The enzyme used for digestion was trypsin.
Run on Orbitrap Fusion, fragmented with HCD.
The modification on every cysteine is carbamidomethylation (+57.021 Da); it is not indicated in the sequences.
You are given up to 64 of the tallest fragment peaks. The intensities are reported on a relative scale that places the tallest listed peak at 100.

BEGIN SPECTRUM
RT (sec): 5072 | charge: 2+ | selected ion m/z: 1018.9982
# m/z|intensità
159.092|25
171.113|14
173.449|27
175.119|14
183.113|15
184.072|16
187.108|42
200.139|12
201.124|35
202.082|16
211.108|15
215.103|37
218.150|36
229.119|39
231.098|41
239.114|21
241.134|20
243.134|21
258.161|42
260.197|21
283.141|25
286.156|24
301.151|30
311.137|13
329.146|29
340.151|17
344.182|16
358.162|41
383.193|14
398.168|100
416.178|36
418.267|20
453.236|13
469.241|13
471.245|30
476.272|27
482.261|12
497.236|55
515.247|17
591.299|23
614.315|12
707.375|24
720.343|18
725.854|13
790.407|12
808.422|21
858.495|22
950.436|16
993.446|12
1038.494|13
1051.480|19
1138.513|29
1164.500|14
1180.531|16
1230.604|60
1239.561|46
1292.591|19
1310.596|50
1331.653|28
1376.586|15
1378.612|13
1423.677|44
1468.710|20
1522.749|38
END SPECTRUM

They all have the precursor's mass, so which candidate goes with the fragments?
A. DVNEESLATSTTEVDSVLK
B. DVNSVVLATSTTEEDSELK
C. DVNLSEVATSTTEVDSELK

B, i.e. DVNSVVLATSTTEEDSELK.

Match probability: 0.99
Peak labels: 184.072 (internal NS-H2O); 187.108 (a2); 202.082 (internal NS); 215.103 (b2); 231.098 (internal TE); 243.134 (internal EL); 260.197 (y2); 301.151 (a3); 311.137 (b3-H2O); 329.146 (b3); 398.168 (b4-H2O); 416.178 (b4); 476.272 (y4); 497.236 (b5-H2O); 515.247 (b5); 591.299 (y5); 614.315 (b6); 720.343 (y6); 950.436 (y8); 1051.480 (y9); 1138.513 (y10); 1239.561 (y11); 1292.591 (y12-H2O); 1310.596 (y12); 1423.677 (y13); 1522.749 (y14)